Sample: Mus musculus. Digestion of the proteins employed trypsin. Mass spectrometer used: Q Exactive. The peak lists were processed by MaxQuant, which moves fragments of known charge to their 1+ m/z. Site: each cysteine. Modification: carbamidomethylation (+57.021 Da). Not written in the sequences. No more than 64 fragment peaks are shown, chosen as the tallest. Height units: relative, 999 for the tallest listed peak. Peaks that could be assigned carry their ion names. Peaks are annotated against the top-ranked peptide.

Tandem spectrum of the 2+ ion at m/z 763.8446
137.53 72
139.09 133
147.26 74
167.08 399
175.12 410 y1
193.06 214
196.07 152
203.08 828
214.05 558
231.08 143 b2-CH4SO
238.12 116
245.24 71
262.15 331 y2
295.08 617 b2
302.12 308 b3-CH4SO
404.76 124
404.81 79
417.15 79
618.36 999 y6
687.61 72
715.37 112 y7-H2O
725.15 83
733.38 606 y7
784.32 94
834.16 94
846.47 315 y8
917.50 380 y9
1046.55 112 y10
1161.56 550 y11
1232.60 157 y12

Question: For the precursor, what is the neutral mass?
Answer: It comes to 1525.675 Da, via (m/z − 1.00728) × 2.

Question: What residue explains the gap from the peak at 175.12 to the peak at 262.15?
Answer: The residue matching the gap of 87.03 is serine (S), residue mass 87.03.

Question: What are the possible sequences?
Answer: M(+15.99)M(+15.99)ADEALDSGLVSR, 0.99